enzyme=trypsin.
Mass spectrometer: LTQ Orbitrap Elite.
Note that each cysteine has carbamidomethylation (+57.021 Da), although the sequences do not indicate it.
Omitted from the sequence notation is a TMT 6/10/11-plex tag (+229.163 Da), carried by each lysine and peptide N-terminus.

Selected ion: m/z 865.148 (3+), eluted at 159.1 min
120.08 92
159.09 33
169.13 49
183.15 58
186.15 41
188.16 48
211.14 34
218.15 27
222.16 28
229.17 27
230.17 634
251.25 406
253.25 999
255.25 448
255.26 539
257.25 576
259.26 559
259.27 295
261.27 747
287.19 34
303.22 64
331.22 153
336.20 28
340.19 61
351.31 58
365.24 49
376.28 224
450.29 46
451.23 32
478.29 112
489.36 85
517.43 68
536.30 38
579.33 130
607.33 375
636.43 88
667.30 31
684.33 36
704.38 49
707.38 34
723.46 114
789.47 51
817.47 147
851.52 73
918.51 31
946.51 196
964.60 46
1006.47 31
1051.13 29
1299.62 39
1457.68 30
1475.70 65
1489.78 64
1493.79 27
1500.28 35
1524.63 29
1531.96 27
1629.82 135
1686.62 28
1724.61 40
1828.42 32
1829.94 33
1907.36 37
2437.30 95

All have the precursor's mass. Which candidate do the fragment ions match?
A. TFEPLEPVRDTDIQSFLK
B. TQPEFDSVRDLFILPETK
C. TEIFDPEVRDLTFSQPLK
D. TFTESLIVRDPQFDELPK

Best fit: A
The number of matched b and y ions is 14 for A, 2 for B, 3 for C and 4 for D.

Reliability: high, 99%
Fragment matches:
230.17: whole tag
607.33: b(3)
376.28: y(1)
946.51: b(6)
331.22: b(1)
817.47: b(5)
1629.82: b(12)
579.33: a(3)
723.46: y(4)
478.29: b(2)
120.08: imm F
636.43: y(3)
489.36: y(2)
851.52: y(5)
303.22: a(1)
340.19: internal EPL
789.47: a(5)
704.38: b(4)
964.60: y(6)
450.29: a(2)
536.30: internal PLEPV
684.33: internal PVRDTD
707.38: b(10)^2
918.51: a(6)